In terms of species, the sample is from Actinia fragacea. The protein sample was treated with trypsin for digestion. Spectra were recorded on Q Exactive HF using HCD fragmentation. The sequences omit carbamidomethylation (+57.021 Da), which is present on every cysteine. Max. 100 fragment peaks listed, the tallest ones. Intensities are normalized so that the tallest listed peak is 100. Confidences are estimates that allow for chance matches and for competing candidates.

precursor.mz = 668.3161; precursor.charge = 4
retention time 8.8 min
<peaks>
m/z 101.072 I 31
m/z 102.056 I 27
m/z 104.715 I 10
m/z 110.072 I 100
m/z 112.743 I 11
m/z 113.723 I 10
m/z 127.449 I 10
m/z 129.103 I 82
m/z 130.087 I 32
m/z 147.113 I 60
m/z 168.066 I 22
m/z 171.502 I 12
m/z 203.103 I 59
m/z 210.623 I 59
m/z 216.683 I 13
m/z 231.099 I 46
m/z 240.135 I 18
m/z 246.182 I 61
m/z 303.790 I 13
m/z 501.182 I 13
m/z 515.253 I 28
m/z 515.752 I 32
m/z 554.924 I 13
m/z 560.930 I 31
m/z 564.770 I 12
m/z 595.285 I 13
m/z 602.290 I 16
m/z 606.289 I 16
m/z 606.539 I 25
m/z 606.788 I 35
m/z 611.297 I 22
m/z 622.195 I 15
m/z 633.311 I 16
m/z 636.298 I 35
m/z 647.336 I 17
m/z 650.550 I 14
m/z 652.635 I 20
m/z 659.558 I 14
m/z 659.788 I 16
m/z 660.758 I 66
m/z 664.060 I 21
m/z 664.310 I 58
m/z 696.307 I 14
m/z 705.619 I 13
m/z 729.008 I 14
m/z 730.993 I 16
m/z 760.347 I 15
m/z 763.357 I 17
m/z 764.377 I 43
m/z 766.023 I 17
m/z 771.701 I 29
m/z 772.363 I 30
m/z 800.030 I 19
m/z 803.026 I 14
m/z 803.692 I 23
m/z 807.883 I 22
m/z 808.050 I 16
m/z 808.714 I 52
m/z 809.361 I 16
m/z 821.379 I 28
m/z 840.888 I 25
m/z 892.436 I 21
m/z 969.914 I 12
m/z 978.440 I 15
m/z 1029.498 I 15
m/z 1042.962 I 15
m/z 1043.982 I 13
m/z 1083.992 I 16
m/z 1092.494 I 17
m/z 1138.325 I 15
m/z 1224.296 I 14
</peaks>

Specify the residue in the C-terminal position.
K, lysine.

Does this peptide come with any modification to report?
None.

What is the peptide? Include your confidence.
TEQKVESSTHETFHHQTSNSEVK - 0.99

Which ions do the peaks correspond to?
| m/z | ion |
|---|---|
| 110.072 | imm(H) |
| 129.103 | y1-H2O |
| 246.182 | y2 |
| 147.113 | y1 |
| 203.103 | a2 |
| 664.310 | parent-NH3++++ isotope |
| 231.099 | b2 |
| 764.377 | y7 |
| 636.298 | b16+++ |
| 130.087 | y1-NH3 |
| 515.752 | y9++ isotope |
| 101.072 | imm(Q) |
| 560.930 | y14+++ |
| 772.363 | y13++ |
| 821.379 | b14++ |
| 515.253 | y9++ |
| 102.056 | imm(E) |
| 840.888 | y14++ |
| 892.436 | y8 |
| 664.060 | parent-NH3++++ |
| 652.635 | y17+++ |
| 766.023 | b20+++ |
| 1092.494 | y19++ |
| 763.357 | y13-H2O++ |
| 1083.992 | y19-NH3++ |
| 1029.498 | y9 |
| 1042.962 | y18++ |
| 978.440 | y17++ |